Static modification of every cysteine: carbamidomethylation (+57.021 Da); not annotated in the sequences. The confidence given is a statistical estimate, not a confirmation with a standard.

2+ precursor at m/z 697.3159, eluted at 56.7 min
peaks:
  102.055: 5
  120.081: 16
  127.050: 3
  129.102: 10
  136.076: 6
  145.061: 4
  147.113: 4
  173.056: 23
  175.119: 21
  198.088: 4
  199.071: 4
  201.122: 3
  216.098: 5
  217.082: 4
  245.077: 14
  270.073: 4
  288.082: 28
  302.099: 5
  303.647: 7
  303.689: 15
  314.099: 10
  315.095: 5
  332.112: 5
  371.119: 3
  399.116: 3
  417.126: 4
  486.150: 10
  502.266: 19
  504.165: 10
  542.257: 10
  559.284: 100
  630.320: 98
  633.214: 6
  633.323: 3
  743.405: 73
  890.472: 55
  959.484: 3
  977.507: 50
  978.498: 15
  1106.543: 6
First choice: DGDESFLAGPTER [almost certain, 99%]
Mods: none
Chemical formula: C58H88N16O24
Calculated monoisotopic mass: 1392.6157 Da
Share of listed intensity explained: 83%
Cleavages seen: 9 of 12
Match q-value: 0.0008
Protein: Formate acetyltransferase (pfl, Q59934)
Position in protein: 41-53
Measured neutral mass: 1392.617 Da
What each peak is:
  175.119 y1 +R
  502.266 y4 +PTE
  559.284 y5 +G
  630.320 y6 +A
  743.405 y7 +L
  890.472 y8 +F
  977.507 y9 +S
  1106.543 y10 +E
  173.056 b2 +DG
  288.082 b3 +D
  417.126 b4 +E
  542.257 y5-NH3
  270.073 b3-H2O
  399.116 b4-H2O
  486.150 b5-H2O
  633.214 b6-H2O
  145.061 a2
  199.071 int ES-H2O
  217.082 int ES
  245.077 int DE
  302.099 int GDE
  102.055 immonium E
  120.081 immonium F

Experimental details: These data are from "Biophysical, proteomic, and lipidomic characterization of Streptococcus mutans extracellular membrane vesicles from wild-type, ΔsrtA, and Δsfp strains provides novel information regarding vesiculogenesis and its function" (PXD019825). Taxonomy: Streptococcus mutans serotype C. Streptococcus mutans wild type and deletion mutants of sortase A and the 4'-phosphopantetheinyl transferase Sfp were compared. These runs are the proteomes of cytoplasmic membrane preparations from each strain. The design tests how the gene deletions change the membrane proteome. Conditions of this sample: material: cytoplasmic membrane; medium: Terleckyj defined medium; genotype: wild type. Proteolysis was carried out with trypsin. For these measurements the instrument was Q Exactive HF.